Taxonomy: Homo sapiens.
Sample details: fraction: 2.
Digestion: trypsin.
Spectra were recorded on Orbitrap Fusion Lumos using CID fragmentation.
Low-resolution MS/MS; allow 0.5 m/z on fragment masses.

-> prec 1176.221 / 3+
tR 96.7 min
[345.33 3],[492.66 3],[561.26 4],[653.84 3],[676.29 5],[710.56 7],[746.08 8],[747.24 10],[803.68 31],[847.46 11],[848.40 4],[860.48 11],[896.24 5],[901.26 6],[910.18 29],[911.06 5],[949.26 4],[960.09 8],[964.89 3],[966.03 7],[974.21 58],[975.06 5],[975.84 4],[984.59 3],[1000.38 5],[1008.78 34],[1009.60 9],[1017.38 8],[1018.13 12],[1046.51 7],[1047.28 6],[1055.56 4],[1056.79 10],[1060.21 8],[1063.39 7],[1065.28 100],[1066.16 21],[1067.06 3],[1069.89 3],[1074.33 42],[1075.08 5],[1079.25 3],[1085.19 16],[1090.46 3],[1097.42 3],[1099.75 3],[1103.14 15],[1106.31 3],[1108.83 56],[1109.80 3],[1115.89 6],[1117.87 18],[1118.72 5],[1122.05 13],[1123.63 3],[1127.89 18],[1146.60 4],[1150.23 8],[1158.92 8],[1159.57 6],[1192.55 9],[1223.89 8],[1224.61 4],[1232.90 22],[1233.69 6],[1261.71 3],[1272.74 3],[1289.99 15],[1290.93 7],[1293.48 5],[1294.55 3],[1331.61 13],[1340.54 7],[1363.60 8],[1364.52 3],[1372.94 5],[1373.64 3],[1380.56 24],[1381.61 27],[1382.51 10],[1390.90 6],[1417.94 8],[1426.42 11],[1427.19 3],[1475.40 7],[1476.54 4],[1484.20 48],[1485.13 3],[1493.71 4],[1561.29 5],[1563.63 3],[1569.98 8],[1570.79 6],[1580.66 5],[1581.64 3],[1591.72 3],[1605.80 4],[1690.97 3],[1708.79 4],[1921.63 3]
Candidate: [+229.1629]-DLFLEHAHNLADNVQSISTENTTADGDNAGQ
Confidence: 99%
Other candidates: none
Modifications: a TMT 6/10/11-plex tag on the N-terminus
Molecular formula: C144[13C]4H229N42[15N]O57
Explained intensity: 67%
Protein: CCAAT/enhancer-binding protein gamma (CEBPG, P53567)
Species: Homo sapiens
Peak annotations:
m/z 345.33: b1+
m/z 561.26: y6+
m/z 653.84: b9++
m/z 676.29: y7+
m/z 747.24: y8+
m/z 803.68: b12++
m/z 847.46: b5+
m/z 860.48: b13++ or b21+++
m/z 910.18: b14++
m/z 949.26: y10+
m/z 974.21: b15++
m/z 984.59: b6+
m/z 1008.78: b26+++ or b16-H2O++
m/z 1017.38: b16++
m/z 1055.56: b7+
m/z 1063.39: y11+
m/z 1065.28: b17-H2O++
m/z 1074.33: b17++
m/z 1085.19: b28+++
m/z 1108.83: b29+++ or b18-H2O++
m/z 1117.87: b18++
m/z 1127.89: b30+++
m/z 1192.55: y12+ or b8+
m/z 1223.89: b20-H2O++
m/z 1232.90: b20++
m/z 1289.99: b21++
m/z 1293.48: y13+
m/z 1294.55: y13+ isotope
m/z 1363.60: y14-NH3+
m/z 1364.52: y14-NH3+ isotope
m/z 1380.56: y14+
m/z 1381.61: b23-H2O++
m/z 1390.90: b23++
m/z 1426.42: b24++
m/z 1484.20: b25++
m/z 1493.71: y15+
m/z 1569.98: b27++
m/z 1580.66: y16+
m/z 1581.64: y16+ isotope
m/z 1591.72: y30++
m/z 1605.80: b12+
m/z 1690.97: b30++
m/z 1708.79: y17+